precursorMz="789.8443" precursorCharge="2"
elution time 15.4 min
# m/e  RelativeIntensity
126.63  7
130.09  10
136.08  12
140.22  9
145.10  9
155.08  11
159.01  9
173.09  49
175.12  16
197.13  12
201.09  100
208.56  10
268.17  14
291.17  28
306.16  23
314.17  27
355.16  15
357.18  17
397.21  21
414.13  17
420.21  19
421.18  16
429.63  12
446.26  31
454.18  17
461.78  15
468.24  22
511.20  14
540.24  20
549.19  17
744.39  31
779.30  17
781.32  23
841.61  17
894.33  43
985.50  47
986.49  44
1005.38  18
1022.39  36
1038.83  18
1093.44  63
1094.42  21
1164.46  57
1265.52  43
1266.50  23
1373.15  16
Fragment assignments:
130.09 → y1-NH3
173.09 → a2
201.09 → b2
291.17 → y3
314.17 → b3
397.21 → b4-H2O
420.21 → y4
468.24 → b5-H2O
779.30 → y7
781.32 → parent-NH3 2+
894.33 → y8
1022.39 → y9
1093.44 → y10
1164.46 → y11
1265.52 → y12
First choice: AELTAAQDEDDEGSK
Certainty: secure, 99%
Not ruled out: none close
Theoretical neutral mass: 1577.6693 Da
Matched intensity: 50%
Cleavages seen: 9 of 14
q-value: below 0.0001

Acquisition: Protease used: trypsin. Fragmentation | HCD.